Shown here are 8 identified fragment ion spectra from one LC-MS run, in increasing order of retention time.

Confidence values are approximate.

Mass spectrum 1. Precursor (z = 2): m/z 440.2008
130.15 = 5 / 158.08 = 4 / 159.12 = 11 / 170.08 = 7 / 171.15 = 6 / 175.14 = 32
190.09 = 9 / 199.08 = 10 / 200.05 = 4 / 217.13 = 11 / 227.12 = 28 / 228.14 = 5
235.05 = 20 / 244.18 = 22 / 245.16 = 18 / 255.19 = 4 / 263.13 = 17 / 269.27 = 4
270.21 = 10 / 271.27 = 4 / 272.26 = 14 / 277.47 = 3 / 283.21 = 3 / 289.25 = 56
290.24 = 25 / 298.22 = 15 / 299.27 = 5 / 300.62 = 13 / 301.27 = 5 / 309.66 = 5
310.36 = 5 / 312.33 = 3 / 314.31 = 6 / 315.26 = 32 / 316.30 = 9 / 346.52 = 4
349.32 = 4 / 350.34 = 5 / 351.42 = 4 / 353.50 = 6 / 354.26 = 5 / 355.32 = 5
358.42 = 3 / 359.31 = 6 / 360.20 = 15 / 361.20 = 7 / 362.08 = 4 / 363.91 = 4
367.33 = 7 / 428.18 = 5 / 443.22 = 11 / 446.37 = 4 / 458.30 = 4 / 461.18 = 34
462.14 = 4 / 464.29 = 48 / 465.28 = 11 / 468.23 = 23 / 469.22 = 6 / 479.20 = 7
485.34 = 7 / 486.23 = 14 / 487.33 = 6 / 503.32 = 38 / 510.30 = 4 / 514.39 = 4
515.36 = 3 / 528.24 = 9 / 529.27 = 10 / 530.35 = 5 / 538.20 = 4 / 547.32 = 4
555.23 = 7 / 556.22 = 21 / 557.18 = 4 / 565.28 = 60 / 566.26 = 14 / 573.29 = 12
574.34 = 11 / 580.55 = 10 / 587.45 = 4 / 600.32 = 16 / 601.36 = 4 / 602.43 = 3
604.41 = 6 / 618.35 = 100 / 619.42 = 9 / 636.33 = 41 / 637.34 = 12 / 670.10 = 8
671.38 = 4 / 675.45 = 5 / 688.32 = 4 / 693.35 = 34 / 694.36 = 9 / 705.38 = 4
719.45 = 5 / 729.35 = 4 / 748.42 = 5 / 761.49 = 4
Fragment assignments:
175.14: y1
290.24: y2
464.29: y4
565.28: y5
636.33: y6
693.35: y7
244.18: b2
315.26: b3
503.32: b5
705.38: b7
360.20: y3-NH3
547.32: y5-H2O
485.34: b5-H2O
465.28: y4 isotope
566.26: y5 isotope
637.34: y6 isotope
694.36: y7 isotope
Peptide call: WGATSSDR
Confidence in the match: secure, 99%
Organism: Bdellovibrio bacteriovorus

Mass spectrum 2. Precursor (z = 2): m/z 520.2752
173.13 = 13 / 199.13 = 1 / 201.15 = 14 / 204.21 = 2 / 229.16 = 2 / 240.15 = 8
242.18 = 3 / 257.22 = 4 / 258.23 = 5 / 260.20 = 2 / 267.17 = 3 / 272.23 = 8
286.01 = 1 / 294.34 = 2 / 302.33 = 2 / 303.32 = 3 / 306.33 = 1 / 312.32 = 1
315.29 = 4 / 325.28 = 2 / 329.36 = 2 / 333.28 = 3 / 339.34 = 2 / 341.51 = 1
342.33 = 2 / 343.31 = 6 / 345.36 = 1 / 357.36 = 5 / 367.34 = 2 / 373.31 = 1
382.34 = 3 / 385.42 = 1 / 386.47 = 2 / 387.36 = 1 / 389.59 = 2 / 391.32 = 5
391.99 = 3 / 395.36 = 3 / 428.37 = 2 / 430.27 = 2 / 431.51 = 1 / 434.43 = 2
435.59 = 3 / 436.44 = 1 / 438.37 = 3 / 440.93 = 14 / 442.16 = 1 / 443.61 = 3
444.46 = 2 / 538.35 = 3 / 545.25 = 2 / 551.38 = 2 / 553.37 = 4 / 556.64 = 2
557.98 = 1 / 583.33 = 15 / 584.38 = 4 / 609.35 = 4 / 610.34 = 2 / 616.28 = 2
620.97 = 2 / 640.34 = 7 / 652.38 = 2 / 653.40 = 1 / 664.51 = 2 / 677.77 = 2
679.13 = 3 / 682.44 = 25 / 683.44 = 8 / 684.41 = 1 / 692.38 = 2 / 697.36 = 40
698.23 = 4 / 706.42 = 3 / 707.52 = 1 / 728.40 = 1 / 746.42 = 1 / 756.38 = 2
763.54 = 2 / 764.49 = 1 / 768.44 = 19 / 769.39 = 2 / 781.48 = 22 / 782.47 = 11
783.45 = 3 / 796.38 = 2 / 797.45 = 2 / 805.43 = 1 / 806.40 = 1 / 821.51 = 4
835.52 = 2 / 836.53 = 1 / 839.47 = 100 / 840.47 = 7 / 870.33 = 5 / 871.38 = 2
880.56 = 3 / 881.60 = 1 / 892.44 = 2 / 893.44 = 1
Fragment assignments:
294.34: y2
395.36: y3
553.37: y5
640.34: y6
697.36: y7
768.44: y8
839.47: y9
201.15: b2
272.23: b3
343.31: b4
821.51: y9-H2O
382.34: b5-H2O
173.13: a2
315.29: a4
698.23: y7 isotope
769.39: y8 isotope
840.47: y9 isotope
Peptide call: TVAAGSSATFK
Confidence in the match: secure, 99%
Organism: Bdellovibrio bacteriovorus

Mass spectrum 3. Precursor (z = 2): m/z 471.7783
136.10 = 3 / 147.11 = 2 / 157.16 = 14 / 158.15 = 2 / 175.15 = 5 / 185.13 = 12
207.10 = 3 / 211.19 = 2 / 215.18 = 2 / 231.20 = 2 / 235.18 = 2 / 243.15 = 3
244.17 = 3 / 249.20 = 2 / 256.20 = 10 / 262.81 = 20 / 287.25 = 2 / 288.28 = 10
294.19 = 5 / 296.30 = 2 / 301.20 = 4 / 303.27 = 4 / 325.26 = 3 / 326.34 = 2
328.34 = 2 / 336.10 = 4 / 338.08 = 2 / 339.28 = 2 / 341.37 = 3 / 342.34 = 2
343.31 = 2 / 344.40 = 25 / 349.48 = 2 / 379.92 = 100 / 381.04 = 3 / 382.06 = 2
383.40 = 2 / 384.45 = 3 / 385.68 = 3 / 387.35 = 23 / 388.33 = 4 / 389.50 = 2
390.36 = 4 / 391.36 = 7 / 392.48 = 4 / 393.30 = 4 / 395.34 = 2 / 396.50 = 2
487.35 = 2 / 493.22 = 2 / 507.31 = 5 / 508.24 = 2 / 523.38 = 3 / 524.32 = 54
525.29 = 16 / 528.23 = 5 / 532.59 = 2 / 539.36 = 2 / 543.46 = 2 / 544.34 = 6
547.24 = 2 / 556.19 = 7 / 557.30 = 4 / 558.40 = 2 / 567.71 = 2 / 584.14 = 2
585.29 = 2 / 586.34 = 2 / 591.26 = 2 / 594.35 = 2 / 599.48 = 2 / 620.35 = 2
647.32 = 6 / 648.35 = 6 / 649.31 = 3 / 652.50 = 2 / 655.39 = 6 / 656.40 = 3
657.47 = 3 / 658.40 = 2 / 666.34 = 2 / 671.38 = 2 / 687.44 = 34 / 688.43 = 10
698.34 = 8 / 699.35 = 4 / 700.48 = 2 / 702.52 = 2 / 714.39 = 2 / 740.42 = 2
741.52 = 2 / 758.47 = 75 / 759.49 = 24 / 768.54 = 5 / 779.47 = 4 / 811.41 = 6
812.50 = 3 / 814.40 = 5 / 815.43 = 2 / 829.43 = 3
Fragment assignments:
175.15: y1
288.28: y2
387.35: y3
524.32: y4
262.81: y4^2+
687.44: y5
344.40: y5^2+
758.47: y6
379.92: y6^2+
185.13: b2
256.20: b3
655.39: b6
768.54: b7
507.31: y4-NH3
157.16: a2 or y1-H2O
136.10: Y immonium
388.33: y3 isotope
508.24: y4-NH3 isotope
525.29: y4 isotope
656.40: b6 isotope
688.43: y5 isotope
759.49: y6 isotope
Peptide call: AIAYHVLR
Confidence in the match: secure, 99%

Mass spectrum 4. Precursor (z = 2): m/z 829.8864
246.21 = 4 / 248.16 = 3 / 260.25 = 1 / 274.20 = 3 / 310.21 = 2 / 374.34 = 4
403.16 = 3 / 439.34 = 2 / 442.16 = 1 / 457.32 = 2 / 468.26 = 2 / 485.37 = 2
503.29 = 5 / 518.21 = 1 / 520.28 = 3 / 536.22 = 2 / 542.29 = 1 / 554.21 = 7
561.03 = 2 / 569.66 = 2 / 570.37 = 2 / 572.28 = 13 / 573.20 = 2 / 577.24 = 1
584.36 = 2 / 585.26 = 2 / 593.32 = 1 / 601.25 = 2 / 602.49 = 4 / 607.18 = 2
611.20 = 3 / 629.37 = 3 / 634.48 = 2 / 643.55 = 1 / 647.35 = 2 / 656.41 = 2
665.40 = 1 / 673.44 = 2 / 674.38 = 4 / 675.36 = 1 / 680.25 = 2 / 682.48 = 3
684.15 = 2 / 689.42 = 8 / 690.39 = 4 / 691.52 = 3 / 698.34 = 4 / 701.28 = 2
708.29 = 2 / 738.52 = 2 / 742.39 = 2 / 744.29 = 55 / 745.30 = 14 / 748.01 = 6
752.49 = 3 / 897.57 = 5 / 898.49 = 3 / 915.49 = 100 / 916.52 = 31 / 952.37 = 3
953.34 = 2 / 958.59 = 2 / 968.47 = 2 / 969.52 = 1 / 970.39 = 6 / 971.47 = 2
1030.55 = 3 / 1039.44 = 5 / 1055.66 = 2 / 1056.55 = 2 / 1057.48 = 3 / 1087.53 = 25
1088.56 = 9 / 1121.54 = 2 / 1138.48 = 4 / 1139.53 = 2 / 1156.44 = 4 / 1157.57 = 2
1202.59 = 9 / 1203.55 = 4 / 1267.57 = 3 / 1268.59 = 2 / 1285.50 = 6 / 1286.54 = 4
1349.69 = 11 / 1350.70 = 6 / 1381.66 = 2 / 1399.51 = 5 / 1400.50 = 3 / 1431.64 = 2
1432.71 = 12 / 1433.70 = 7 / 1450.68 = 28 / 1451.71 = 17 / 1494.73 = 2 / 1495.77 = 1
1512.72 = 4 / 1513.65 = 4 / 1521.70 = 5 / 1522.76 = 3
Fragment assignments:
374.34: y3
503.29: y4
602.49: y5
689.42: y6
915.49: y8
1030.55: y9
1087.53: y10
1202.59: y11
1349.69: y12
1450.68: y13
1521.70: y14
457.32: b4
572.28: b5
629.37: b6
744.29: b7
970.39: b9
1057.48: b10
1156.44: b11
1285.50: b12
1399.51: b13
1512.72: b14
485.37: y4-H2O
585.26: y5-NH3
1432.71: y13-H2O
554.21: b5-H2O
611.20: b6-H2O
952.37: b9-H2O
1039.44: b10-H2O
1138.48: b11-H2O
1267.57: b12-H2O
573.20: b5 isotope
690.39: y6 isotope
745.30: b7 isotope
916.52: y8 isotope
953.34: b9-H2O isotope
971.47: b9 isotope
1088.56: y10 isotope
1139.53: b11-H2O isotope
1157.57: b11 isotope
1203.55: y11 isotope
1268.59: b12-H2O isotope
1286.54: b12 isotope
1350.70: y12 isotope
1400.50: b13 isotope
1451.71: y13 isotope
1513.65: b14 isotope
1522.76: y14 isotope
Peptide call: HATFDGDPESVENIK
Confidence in the match: secure, 99%
Organism: Bdellovibrio bacteriovorus

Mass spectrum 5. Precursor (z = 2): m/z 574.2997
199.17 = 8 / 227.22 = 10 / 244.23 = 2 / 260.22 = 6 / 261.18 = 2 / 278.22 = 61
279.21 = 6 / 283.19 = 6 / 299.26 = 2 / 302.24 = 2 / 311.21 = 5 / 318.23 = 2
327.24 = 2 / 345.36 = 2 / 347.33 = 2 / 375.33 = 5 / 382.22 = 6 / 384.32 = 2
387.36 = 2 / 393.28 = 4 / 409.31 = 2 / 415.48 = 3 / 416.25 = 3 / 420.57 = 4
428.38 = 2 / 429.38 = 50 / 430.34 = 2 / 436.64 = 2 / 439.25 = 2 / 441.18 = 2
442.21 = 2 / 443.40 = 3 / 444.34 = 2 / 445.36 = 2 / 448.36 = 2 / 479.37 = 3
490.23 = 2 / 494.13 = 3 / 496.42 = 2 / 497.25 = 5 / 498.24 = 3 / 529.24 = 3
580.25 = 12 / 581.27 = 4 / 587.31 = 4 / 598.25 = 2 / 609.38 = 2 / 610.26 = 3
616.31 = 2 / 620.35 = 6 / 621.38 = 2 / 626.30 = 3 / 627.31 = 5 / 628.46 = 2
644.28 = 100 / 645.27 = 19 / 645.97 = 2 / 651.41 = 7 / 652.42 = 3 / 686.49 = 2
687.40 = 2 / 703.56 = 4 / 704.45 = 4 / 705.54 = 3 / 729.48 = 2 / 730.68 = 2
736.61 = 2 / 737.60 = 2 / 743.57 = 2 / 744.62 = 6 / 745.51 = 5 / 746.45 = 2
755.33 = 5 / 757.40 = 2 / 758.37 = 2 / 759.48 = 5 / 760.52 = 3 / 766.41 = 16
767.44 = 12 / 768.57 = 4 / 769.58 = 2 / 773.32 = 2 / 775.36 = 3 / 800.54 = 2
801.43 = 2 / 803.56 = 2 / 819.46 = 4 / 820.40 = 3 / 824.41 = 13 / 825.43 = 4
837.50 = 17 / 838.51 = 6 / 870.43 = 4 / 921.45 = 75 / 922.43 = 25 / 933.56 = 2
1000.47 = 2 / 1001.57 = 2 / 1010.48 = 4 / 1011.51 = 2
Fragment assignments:
278.22: y2
393.28: y3
620.35: y5
824.41: y7
921.45: y8
227.22: b2
870.43: b8
260.22: y2-H2O
199.17: a2
621.38: y5 isotope
825.43: y7 isotope
922.43: y8 isotope
Peptide call: ILPGM[+15.9949]NLDMK
Confidence in the match: probable, 90%
Organism: Bdellovibrio bacteriovorus

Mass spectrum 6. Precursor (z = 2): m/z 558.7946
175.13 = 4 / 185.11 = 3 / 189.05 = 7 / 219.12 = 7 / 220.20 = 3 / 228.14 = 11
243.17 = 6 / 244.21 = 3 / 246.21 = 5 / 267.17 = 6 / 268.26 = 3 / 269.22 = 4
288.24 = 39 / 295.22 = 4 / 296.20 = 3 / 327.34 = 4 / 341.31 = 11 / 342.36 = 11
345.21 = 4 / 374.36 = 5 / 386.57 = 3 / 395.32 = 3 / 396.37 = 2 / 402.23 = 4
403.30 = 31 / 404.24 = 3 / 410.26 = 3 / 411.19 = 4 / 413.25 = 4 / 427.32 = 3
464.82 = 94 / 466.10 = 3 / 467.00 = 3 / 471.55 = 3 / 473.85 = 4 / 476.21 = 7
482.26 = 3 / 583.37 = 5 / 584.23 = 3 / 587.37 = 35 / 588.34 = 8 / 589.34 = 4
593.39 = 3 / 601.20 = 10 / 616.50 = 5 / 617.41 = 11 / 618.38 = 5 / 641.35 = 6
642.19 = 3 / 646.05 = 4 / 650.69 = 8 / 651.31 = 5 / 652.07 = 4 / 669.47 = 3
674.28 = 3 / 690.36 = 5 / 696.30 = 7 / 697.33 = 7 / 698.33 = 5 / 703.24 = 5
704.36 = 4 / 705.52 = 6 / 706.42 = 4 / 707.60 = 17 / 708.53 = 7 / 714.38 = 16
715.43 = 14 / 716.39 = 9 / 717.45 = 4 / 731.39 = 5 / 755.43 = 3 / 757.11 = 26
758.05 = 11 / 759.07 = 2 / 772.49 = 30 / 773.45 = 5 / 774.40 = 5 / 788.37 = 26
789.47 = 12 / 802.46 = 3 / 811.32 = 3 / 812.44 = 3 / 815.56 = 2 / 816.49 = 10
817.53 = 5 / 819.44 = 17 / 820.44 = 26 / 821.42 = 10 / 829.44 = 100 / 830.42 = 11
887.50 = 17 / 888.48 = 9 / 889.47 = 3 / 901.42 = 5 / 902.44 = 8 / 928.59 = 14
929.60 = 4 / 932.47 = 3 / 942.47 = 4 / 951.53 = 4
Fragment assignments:
175.13: y1
288.24: y2
403.30: y3
587.37: y5
715.43: y6
772.49: y7
829.44: y8
928.59: y9
464.82: y9^2+
189.05: b2
345.21: b4
402.23: b5
601.20: b7
714.38: b8
942.47: b10
755.43: y7-NH3
583.37: b7-H2O
404.24: y3 isotope
588.34: y5 isotope
716.39: y6 isotope
773.45: y7 isotope
830.42: y8 isotope
929.60: y9 isotope
Peptide call: GMVGGQAIDLR
Confidence in the match: secure, 99%

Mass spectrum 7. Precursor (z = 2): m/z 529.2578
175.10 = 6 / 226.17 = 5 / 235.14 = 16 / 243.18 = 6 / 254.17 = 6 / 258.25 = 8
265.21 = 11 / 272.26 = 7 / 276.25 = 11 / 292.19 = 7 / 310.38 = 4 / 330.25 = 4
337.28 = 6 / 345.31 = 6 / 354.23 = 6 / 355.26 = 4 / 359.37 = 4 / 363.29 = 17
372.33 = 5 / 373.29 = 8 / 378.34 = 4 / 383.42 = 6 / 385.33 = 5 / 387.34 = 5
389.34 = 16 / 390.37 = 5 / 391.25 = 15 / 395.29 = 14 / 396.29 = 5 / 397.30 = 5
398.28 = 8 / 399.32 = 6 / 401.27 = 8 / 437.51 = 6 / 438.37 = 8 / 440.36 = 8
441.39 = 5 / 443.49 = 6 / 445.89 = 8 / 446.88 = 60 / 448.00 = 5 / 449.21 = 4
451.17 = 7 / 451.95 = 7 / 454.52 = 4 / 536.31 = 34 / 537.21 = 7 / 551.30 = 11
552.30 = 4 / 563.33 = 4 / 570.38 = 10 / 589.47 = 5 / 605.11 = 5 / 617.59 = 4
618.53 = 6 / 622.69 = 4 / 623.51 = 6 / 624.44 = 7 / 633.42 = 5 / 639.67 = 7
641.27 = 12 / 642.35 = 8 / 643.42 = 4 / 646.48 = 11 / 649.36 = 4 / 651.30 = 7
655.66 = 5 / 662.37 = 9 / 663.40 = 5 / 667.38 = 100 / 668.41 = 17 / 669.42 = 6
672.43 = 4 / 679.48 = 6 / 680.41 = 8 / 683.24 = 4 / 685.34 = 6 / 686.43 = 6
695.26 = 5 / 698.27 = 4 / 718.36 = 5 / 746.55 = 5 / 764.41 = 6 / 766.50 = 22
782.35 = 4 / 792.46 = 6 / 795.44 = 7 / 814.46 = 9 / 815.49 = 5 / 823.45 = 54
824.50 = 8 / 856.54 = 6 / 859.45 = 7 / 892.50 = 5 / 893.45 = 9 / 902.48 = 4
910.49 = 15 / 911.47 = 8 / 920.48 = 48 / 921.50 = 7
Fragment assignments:
276.25: y2
389.34: y3
536.31: y4
667.38: y5
766.50: y6
823.45: y7
910.49: y8
235.14: b2
292.19: b3
391.25: b4
782.35: b7
911.47: b8
258.25: y2-H2O
649.36: y5-H2O
892.50: y8-H2O
446.88: y8-H2O^2+
373.29: b4-H2O
651.30: b6-H2O
764.41: b7-H2O
893.45: b8-H2O or y8-NH3
390.37: y3 isotope
537.21: y4 isotope
668.41: y5 isotope
824.50: y7 isotope
Peptide call: M[+15.9949]SGVMFLEK
Confidence in the match: secure, 99%
Organism: Bdellovibrio bacteriovorus

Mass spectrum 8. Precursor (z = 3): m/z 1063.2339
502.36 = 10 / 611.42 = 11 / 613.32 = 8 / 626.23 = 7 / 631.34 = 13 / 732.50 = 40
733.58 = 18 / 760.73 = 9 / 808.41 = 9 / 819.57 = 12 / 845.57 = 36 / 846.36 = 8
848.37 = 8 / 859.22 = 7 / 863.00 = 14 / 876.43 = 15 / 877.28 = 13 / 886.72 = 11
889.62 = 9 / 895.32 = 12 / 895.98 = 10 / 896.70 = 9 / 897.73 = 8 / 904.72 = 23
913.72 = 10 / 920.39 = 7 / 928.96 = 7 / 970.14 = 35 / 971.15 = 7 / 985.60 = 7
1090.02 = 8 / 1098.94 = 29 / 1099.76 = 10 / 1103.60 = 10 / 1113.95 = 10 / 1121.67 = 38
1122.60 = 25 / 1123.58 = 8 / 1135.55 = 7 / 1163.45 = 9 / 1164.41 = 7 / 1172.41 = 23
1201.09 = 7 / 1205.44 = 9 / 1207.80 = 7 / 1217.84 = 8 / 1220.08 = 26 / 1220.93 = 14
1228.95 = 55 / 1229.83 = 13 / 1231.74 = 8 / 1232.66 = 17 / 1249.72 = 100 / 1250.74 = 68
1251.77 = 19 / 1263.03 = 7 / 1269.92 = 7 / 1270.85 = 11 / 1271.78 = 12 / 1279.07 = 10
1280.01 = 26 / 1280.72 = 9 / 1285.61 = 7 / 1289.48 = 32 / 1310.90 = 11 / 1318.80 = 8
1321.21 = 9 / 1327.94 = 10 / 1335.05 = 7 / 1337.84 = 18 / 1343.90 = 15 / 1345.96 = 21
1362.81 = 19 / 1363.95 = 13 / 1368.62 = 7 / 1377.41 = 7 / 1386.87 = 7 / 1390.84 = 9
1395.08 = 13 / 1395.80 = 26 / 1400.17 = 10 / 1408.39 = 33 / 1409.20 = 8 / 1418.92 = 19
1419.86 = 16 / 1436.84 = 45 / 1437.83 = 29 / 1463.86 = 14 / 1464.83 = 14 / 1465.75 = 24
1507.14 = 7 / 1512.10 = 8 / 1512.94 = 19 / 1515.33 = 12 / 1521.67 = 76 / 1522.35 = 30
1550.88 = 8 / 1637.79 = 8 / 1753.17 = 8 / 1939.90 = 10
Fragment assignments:
502.36: y4
631.34: y5
732.50: y6
845.57: y7
1121.67: y9
1249.72: y10
1362.81: y11
1463.86: y12
1289.48: y23^2+
1345.96: y24^2+
611.42: b6
863.00: b17^2+
913.72: b18^2+
970.14: b19^2+
1098.94: b21^2+
1172.41: b22^2+
1228.95: b23^2+
1279.07: b24^2+
1343.90: b25^2+
1408.39: b26^2+
1464.83: b27^2+
1521.67: b28^2+
613.32: y5-H2O
1103.60: y9-H2O
1231.74: y10-H2O
904.72: b18-H2O^2+
733.58: y6 isotope
1122.60: y9 isotope
1250.74: y10 isotope
1363.95: y11 isotope
Peptide call: IDAVVISTQHSDSVSNATIKEFITEELIK
Confidence in the match: secure, 99%
Organism: Bdellovibrio bacteriovorus

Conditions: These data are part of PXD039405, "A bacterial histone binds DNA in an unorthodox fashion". Experimental condition: organism: Bdellovibrio bacteriovorus; material: cells; extract: sucrose gradient top fraction (soluble cytosolic proteins); method: LTQ Orbitrap Velos, CID, 120 min stepped gradient. Digestion of the proteins employed trypsin. Fragmentation was done with CID. The fragment scans are low resolution (about ±0.5 m/z).